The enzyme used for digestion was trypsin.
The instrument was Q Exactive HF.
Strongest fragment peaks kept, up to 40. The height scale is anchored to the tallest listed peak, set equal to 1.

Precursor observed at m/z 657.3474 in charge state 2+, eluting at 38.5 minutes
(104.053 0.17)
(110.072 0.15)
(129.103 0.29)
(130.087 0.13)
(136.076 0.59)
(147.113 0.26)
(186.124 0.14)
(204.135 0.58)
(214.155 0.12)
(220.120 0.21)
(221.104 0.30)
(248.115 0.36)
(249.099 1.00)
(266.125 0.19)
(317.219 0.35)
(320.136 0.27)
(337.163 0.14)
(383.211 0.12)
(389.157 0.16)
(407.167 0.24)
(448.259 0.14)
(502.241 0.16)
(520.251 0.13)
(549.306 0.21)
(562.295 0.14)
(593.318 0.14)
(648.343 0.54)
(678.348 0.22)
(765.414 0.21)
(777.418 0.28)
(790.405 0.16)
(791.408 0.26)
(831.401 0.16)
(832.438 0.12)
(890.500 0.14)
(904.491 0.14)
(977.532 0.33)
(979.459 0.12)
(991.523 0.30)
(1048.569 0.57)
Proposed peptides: {"QHASLVETMLGK": "confident"}
Theoretical neutral mass: 1312.6809 Da
Intensity explained: 69%
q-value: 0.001
Observed mass: 1312.680 Da
Explained peaks:
b2-NH3: 249.10
y2: 204.14
y10: 1048.57
precursor-H2O++: 648.34
b2-H2O: 248.12
y3: 317.22
y9: 977.53
y1-H2O: 129.10
y7: 777.42
b3-NH3: 320.14
y1: 147.11
b4-NH3: 407.17
y6: 678.35
y5: 549.31
b2: 266.13
immonium M: 104.05
immonium H: 110.07
y4: 448.26
y8: 890.50
y2-H2O: 186.12
b3: 337.16
y11++: 593.32
y1-NH3: 130.09
b5-NH3: 520.25
b9-H2O: 979.46